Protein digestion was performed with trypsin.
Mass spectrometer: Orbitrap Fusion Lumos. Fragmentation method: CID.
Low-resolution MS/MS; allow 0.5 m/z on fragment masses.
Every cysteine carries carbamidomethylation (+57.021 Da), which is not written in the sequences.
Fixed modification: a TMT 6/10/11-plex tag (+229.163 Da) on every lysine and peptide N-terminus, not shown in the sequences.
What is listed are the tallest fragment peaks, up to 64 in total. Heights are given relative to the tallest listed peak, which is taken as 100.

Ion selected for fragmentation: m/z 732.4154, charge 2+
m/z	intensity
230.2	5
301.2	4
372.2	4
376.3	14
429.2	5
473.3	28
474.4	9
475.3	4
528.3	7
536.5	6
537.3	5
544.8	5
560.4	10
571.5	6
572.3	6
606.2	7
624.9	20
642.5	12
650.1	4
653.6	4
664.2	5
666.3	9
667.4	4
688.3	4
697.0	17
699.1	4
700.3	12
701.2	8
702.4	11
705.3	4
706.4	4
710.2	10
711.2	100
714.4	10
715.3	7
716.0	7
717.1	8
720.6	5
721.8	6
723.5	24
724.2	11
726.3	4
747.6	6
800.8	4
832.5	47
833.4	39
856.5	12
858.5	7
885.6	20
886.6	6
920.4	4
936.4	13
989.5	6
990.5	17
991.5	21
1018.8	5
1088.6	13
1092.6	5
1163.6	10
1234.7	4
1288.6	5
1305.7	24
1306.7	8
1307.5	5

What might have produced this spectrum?
AAGVNSEMVK (99%)

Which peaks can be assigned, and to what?
723.5 is parent-H2O 2+, 376.3 is y1, 1088.6 is b9, 936.4 is y6, 642.5 is b5, 724.2 is parent-NH3 2+, 1163.6 is y9, 528.3 is b4, 606.2 is y3, 858.5 is b7, 989.5 is b8, 429.2 is b3, 1092.6 is y8, 301.2 is b1, 372.2 is b2, 475.3 is y2

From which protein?
WD repeat-containing protein 82 (Wdr82, M0R565), residues 163 to 172; number of other genes with the same peptide: 1.

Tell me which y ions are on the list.
y1, y2, y3, y6, y8 and y9.

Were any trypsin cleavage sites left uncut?
None.

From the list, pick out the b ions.
b1, b2, b3, b4, b5, b7, b8 and b9.